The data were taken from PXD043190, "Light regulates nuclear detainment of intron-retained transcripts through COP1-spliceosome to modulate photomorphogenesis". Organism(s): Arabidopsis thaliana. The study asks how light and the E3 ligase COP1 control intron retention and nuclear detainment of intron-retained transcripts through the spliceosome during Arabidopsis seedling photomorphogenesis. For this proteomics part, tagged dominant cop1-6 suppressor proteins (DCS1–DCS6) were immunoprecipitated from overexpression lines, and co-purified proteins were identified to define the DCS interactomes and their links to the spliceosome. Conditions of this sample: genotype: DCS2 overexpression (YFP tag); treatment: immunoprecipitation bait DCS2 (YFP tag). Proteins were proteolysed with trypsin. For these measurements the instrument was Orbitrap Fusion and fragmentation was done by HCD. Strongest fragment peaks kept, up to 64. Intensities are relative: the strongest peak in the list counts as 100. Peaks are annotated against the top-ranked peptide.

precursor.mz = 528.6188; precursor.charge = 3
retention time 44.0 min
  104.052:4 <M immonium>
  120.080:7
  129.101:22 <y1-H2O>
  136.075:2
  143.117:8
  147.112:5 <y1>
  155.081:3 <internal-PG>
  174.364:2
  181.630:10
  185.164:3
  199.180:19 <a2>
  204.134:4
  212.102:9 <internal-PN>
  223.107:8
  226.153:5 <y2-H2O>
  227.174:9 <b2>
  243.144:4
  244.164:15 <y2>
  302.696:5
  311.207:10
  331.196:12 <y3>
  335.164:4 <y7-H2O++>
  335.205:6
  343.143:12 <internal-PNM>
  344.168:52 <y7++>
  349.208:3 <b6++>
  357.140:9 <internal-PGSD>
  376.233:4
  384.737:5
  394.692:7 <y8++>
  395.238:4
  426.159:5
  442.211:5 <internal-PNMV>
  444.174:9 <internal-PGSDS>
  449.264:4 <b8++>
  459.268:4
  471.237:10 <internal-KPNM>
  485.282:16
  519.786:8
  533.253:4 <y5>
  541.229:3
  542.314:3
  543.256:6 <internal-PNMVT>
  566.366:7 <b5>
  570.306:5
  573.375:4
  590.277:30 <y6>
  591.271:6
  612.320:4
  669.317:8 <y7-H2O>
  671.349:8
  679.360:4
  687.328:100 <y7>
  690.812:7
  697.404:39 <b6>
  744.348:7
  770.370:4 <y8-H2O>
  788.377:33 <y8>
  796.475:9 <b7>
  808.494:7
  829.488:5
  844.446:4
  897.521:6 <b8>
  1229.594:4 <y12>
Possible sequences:
* LLKPNMVTPGSDSPK	99%
Calculated monoisotopic mass: 1582.8389 Da
Explained intensity: 72%
Bond coverage: 11 of 14
Neutral mass: 1582.835 Da
Termini: one end was not made by the enzyme
Order not fixed by the main ion series: P4-N5, S11-D12